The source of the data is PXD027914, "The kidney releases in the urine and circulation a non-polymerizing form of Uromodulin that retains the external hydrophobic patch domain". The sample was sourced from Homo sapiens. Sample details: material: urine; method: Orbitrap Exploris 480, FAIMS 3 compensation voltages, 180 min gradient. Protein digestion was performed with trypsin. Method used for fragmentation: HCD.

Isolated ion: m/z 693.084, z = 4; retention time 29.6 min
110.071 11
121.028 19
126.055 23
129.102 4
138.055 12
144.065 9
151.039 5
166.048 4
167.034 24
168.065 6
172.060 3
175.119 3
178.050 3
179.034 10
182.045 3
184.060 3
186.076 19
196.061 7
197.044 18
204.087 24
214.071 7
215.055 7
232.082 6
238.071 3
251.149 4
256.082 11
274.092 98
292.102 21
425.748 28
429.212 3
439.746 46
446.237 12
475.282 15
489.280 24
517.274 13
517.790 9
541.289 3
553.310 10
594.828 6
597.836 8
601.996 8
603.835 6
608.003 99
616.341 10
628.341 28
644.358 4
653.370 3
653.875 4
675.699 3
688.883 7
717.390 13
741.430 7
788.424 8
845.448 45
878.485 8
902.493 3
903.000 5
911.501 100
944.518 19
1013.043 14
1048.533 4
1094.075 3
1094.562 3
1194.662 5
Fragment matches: 110.071 -> imm. H | 138.055 -> oxonium HexNAc fragment | 144.065 -> oxonium HexNAc fragment | 168.065 -> oxonium HexNAc-2H2O | 175.119 -> y1 | 186.076 -> oxonium HexNAc-H2O | 204.087 -> oxonium HexNAc | 251.149 -> LH internal | 274.092 -> oxonium NeuAc-H2O | 292.102 -> oxonium NeuAc | 429.212 -> y4-NH3 | 439.746 -> b7(2+) | 446.237 -> y4 | 489.280 -> b8(2+) | 517.274 -> y5 | 517.790 -> b9(2+) | 541.289 -> y11(2+) | 553.310 -> b10(2+) | 594.828 -> b11-H2O(2+) | 597.836 -> y12(2+) | 603.835 -> b11(2+) | 608.003 -> Y0(3+) | 616.341 -> y6 | 628.341 -> b5 | 644.358 -> b12-H2O(2+) | 653.370 -> b12(2+) | 653.875 -> b12(2+) iso1 | 675.699 -> Y1(3+) | 688.883 -> b13(2+) | 717.390 -> y7 | 741.430 -> b6 | 788.424 -> y8 | 845.448 -> y9 | 878.485 -> b7 | 911.501 -> Y0(2+) | 944.518 -> y10 | 1013.043 -> Y1(2+) | 1194.662 -> y12
Call: KRVEDLHVGATVAPSSR plus O-linked sugar of composition HexNAc1Hex1NeuAc2 (+947.323 Da), site not determined, 90%
Neutral mass: 2768.307 Da